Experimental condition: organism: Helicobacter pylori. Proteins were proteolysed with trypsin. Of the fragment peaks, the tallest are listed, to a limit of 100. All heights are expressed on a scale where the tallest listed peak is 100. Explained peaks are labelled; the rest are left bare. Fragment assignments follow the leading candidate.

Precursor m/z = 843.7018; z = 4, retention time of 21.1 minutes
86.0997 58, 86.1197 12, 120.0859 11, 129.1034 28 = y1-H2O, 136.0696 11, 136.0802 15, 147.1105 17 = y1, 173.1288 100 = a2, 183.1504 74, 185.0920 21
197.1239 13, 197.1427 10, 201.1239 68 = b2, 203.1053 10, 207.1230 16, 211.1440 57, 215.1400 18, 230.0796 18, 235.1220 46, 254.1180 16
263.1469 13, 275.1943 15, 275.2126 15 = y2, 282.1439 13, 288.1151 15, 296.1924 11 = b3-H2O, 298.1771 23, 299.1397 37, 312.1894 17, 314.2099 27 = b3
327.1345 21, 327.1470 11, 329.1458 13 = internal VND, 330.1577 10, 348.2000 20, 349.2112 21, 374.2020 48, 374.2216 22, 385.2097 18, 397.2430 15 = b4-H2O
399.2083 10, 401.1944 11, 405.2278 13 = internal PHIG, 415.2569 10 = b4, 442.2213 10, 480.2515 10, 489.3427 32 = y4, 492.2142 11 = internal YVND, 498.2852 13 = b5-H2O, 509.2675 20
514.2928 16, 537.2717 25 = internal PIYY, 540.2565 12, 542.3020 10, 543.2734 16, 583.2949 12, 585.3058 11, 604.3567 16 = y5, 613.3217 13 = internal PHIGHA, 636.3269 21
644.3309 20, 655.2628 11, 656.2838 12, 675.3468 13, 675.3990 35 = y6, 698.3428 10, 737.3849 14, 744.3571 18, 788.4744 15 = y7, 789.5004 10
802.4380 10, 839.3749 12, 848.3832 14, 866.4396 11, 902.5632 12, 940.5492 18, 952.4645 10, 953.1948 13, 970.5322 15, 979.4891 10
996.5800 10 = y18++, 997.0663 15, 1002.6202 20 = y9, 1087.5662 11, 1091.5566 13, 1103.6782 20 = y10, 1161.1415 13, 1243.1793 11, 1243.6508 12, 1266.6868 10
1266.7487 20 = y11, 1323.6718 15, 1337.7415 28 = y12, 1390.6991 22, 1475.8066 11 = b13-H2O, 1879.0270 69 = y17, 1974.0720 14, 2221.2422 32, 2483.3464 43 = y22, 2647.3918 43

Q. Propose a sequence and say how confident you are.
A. SLITTPIYYVNDIPHIGHAYTTLIADTLKK
Match confidence: 0.99
Not ruled out: nothing close